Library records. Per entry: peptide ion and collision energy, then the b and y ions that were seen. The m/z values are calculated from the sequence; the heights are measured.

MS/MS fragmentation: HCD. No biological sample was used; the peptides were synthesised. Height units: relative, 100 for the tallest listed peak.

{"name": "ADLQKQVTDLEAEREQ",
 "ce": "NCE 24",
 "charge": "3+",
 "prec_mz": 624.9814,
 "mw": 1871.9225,
 "peaks": {"147.08": [10, "y1"],"187.07": [7, "b2"],"276.12": [3, "y2"],"300.16": [8, "b3"],"316.65": [5, "y5^2"],"342.69": [3, "b6^2"],"381.17": [3, "y6^2"],"392.22": [3, "b7^2"],"428.21": [7, "b4"],"432.22": [15, "y3"],"437.72": [10, "y7^2"],"442.75": [10, "b8^2"],"495.23": [2, "y8^2"],"500.26": [41, "b9^2"],"545.75": [4, "y9^2"],"556.31": [3, "b5"],"556.80": [13, "b10^2"],"561.26": [37, "y4"],"621.32": [15, "b11^2"],"632.30": [100, "y5"],"656.84": [4, "b12^2"],"684.37": [10, "b6"],"723.37": [9, "y12^2"],"761.34": [73, "y6"],"783.44": [17, "b7"],"787.39": [7, "y13^2"],"799.41": [8, "b14^2"],"843.94": [7, "y14^2"],"863.93": [10, "b15^2"],"874.43": [11, "y7"],"884.48": [8, "b8"],"901.45": [2, "y15^2"],"989.45": [16, "y8"],"999.51": [37, "b9"],"1090.50": [7, "y9"],"1112.59": [7, "b10"],"1241.64": [2, "b11"]}}

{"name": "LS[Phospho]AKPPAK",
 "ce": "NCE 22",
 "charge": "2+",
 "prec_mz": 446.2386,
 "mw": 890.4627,
 "peaks": {"147.11": [26, "y1"],"218.15": [2, "y2"],"281.09": [17, "b2"],"306.20": [7, "y6^2"],"315.20": [3, "y3"],"389.70": [30, "y7^2"],"412.26": [100, "y4"],"480.22": [9, "b4"],"540.35": [10, "y5"],"611.39": [30, "y6"],"745.36": [7, "b7"],"778.39": [4, "y7"]}}

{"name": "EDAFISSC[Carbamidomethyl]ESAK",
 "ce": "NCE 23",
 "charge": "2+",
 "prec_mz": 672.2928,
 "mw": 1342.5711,
 "peaks": {"147.11": [2, "y1"],"218.15": [2, "y2"],"245.08": [9, "b2"],"305.18": [3, "y3"],"316.11": [20, "b3"],"434.22": [1, "y4"],"441.21": [2, "y8^2"],"463.18": [19, "b4"],"514.74": [3, "y9^2"],"550.26": [2, "y10^2"],"576.27": [12, "b5"],"594.26": [6, "y5"],"663.30": [6, "b6"],"681.29": [17, "y6"],"768.32": [100, "y7"],"881.40": [50, "y8"],"1028.47": [16, "y9"],"1099.51": [8, "y10"]}}

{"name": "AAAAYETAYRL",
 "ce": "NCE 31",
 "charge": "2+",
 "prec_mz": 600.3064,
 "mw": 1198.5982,
 "peaks": {"143.08": [54, "b2"],"214.12": [82, "b3"],"285.16": [26, "b4"],"288.20": [7, "y2"],"448.22": [3, "b5"],"451.27": [12, "y3"],"458.23": [4, "y7^2"],"522.30": [15, "y4"],"577.26": [2, "b6"],"623.35": [59, "y5"],"752.39": [75, "y6"],"915.46": [100, "y7"],"986.49": [51, "y8"],"1057.53": [31, "y9"]}}

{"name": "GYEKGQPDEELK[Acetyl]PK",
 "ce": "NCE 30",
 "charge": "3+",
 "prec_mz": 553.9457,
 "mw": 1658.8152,
 "peaks": {"147.11": [28, "y1"],"221.09": [39, "b2"],"244.17": [100, "y2"],"350.13": [4, "b3"],"414.27": [52, "y3"],"499.26": [61, "y8^2"],"527.36": [52, "y4"],"655.85": [16, "y11^2"],"656.40": [36, "y5"],"663.31": [78, "b6"],"720.37": [42, "y12^2"],"785.44": [64, "y6"],"875.39": [14, "b8"],"900.47": [27, "y7"],"997.52": [29, "y8"],"1004.43": [6, "b9"]}}

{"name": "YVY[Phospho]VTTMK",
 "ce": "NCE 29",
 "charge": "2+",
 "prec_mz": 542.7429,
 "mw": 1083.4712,
 "peaks": {"147.11": [10, "y1"],"263.14": [15, "b2"],"278.15": [6, "y2"],"379.20": [7, "y3"],"461.21": [14, "y7^2"],"480.25": [12, "y4"],"506.17": [11, "b3"],"579.32": [11, "y5"],"605.24": [4, "b4"],"706.28": [1, "b5"],"822.35": [100, "y6"],"921.42": [30, "y7"]}}